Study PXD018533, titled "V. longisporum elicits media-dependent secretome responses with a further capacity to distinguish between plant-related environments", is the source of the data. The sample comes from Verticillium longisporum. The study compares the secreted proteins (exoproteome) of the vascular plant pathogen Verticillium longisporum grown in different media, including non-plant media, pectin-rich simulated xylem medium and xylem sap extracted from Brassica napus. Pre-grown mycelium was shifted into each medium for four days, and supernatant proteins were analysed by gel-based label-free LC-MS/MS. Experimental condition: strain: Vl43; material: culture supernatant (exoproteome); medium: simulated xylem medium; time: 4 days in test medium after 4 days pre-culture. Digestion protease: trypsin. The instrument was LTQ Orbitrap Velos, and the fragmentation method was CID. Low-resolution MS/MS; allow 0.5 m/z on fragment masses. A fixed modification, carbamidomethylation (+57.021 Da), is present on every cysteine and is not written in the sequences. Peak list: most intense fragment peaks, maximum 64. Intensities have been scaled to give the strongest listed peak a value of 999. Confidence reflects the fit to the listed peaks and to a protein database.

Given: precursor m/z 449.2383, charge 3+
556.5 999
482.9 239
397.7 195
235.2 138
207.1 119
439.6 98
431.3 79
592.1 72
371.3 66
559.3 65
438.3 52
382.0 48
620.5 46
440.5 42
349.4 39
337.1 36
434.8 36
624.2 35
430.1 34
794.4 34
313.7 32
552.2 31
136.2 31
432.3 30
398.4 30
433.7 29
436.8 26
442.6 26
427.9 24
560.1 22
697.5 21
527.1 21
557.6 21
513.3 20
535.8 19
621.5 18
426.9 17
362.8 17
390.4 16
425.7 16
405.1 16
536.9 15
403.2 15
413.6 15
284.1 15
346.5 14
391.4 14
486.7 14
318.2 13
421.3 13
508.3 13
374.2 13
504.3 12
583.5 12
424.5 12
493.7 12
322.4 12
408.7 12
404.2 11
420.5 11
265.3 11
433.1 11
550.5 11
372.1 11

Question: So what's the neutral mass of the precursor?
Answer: That works out to 1344.693 Da: (m/z − 1.00728) × 3.

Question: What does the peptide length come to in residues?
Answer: Number of residues: 13.

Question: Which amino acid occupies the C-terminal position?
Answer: R, that is, arginine.

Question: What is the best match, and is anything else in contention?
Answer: YAFAVPGLHGSAR (near certain)

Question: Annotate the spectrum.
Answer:
- y(11)++, 556.5
- y(10)++, 482.9
- y(8)++, 397.7
- b(2)+, 235.2
- a(2)+, 207.1
- y(12)++, 592.1
- b(3)+, 382.0
- y(7)++, 349.4
- y(8)+, 794.4
- b(5)+, 552.2
- y(5)+, 527.1

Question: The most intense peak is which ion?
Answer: That peak, m/z 556.5, is y(11)++: the last 11 residues (FAVPGLHGSAR), charge 2+.

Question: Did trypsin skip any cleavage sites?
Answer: No missed sites.

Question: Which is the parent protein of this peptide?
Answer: Beta-glucuronidase C-terminal domain-containing protein (BN1708_001535, A0A0G4MYG0), residues 475 to 487 (not unique: other genes encoding it, 2).

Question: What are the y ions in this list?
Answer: y5, y7, y8, y10, y11 and y12.